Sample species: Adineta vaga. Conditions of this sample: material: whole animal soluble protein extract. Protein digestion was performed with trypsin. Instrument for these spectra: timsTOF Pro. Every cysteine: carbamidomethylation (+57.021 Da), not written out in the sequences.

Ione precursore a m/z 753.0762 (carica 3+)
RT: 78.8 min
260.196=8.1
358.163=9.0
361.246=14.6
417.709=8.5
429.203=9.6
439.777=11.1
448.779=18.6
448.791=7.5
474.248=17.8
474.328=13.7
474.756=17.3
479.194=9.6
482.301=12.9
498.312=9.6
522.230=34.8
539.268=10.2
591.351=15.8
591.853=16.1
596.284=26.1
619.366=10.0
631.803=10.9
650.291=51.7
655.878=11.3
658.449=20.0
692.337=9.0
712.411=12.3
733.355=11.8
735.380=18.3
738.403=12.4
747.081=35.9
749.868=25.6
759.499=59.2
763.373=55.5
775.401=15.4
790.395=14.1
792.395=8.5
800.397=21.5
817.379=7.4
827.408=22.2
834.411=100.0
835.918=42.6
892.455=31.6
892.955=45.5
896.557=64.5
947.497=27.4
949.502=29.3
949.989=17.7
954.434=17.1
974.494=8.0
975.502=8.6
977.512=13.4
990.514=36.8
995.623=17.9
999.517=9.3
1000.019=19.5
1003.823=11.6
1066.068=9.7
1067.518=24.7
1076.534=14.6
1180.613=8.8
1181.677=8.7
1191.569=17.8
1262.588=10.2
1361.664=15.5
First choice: RYSDQLALEDAVHTAILTLK, 0.99
Error: -2.0 ppm | Bonds covered: 15 of 19 | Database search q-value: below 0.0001 | Residues the ladder does not order: R1-D4, L19-K20
Annotation: 260.196 y2 | 358.163 internal LED | 361.246 y3 | 417.709 b7++ | 439.777 y8-H2O++ | 448.779 y8++ | 474.248 b8++ | 474.328 y4 | 498.312 y9++ | 522.230 b4 | 591.351 y11++ | 591.853 y11++ 13C | 596.284 b10++ | 631.803 b11++ | 650.291 b5 | 655.878 y12++ | 658.449 y6 | 712.411 y13++ | 735.380 a6 | 747.081 p-H2O+++ | 749.868 b13++ | 759.499 y7 | 763.373 b6 | 800.397 b14++ | 817.379 b7-NH3 | 827.408 b15-NH3++ | 834.411 b7 | 835.918 b15++ | 892.455 b16++ | 892.955 b16++ 13C | 896.557 y8 | 947.497 b8 | 990.514 b18-H2O++ | 995.623 y9 | 999.517 b18++ | 1000.019 b18++ 13C | 1076.534 b9 | 1181.677 y11 | 1191.569 b10 | 1262.588 b11 | 1361.664 b12